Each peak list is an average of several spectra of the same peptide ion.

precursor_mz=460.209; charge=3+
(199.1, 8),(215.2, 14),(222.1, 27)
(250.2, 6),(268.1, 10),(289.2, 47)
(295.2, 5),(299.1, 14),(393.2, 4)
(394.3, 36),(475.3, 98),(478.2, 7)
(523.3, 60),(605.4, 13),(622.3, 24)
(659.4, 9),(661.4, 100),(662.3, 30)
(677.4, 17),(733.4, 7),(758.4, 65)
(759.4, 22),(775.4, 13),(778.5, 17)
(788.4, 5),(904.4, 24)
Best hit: RAS(+79.97)PEPGEVSGGR
Confidence in the match: almost certain
Mods: phosphorylation on S3 | Chemical formula: C52H88N19O23P | Theoretical neutral mass: 1377.6038 Da | Intensity explained: 77% | Backbone bonds with an ion: 5 of 12 | Residues the ladder does not order: R1-E5, V9-S10, G11-R13
What each peak is:
y2-NH3: 215.2
y3: 289.2
b4-H3PO4: 394.3
y5: 475.3
b5-H3PO4: 523.3
y7: 661.4
y7 isotope: 662.3
b7-H3PO4: 677.4
y8: 758.4
y8 isotope: 759.4
b7: 775.4
b8: 904.4

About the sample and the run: The sample analysed here came from Zea mays. The fragmentation method was HCD. Fragment masses are of low resolution, good to about 0.5 m/z.